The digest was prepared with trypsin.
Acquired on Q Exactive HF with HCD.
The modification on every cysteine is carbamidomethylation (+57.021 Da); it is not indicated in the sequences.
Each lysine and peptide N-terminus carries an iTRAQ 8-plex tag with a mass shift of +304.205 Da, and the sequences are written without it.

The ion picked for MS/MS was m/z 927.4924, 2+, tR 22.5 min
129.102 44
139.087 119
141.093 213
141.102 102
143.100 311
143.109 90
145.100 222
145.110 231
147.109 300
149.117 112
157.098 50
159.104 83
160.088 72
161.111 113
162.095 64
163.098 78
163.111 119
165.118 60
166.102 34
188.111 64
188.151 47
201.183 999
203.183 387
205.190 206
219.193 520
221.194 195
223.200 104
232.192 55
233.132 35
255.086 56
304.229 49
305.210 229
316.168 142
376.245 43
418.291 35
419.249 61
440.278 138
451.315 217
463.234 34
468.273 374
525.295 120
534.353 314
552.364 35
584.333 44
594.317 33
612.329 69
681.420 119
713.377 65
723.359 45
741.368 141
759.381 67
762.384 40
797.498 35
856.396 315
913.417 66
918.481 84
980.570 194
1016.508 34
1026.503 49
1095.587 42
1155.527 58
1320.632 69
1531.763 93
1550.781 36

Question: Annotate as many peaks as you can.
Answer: {"468.273": "b1", "856.396": "b5", "534.353": "y2-18", "305.210": "cleaved tag", "451.315": "y1", "980.570": "y6-18", "741.368": "b4", "440.278": "a1", "525.295": "b2", "681.420": "y3-18", "918.481": "p-18(2+)", "612.329": "b3", "913.417": "b6", "713.377": "a4", "1026.503": "b7", "723.359": "b4-18", "584.333": "a3", "1095.587": "y7-18", "552.364": "y2", "594.317": "b3-18"}

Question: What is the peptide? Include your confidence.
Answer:
#1 YGSEN[Deamidated]GLEFTK (99%)

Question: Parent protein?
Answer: Photosystem II reaction center Psb28 protein (psb28, B0JGJ5), residues 100 to 110.

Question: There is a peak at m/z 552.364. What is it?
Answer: m/z 552.364 represents y2, namely the last 2 residues (TK), charge 1+.

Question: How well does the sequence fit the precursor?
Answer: The theoretical m/z is 927.4907, which gives an error of +1.8 ppm.

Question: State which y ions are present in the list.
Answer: y1 and y2.